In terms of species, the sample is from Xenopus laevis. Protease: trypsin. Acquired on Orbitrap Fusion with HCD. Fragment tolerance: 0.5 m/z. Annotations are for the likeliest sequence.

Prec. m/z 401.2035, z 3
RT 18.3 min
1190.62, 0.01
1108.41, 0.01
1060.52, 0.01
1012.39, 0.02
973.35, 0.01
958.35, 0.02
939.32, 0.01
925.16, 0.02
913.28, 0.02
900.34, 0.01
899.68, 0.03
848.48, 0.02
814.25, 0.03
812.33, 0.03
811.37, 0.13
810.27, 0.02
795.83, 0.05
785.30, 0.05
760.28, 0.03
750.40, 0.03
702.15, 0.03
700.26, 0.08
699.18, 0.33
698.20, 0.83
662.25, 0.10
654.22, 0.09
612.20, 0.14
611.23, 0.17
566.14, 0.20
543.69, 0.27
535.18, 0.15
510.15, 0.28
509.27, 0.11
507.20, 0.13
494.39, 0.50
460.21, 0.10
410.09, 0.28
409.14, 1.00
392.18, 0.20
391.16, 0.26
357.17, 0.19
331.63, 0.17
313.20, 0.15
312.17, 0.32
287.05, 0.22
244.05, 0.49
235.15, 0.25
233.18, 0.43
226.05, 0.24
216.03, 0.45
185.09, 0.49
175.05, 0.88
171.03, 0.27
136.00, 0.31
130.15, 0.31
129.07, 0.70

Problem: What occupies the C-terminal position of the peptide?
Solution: Residue: arginine (R).

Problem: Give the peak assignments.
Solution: 175.05 y_1, 216.03 a_2, 226.05 b_2-H2O, 244.05 b_2, 287.05 b_5-H2O^2+, 312.17 y_2, 391.16 b_3 or y_3-H2O, 409.14 y_3, 410.09 y_3 iso1, 510.15 y_4, 535.18 y_9-H2O^2+, 611.23 y_5, 698.20 y_6, 699.18 y_6 iso1, 811.37 y_7, 812.33 y_7 iso1, 958.35 y_8

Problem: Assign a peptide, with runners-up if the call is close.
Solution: NEFISTTPHR 0.99

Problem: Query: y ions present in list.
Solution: y1, y2, y3, y4, y5, y6, y7 and y8.

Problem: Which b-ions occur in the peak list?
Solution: b2.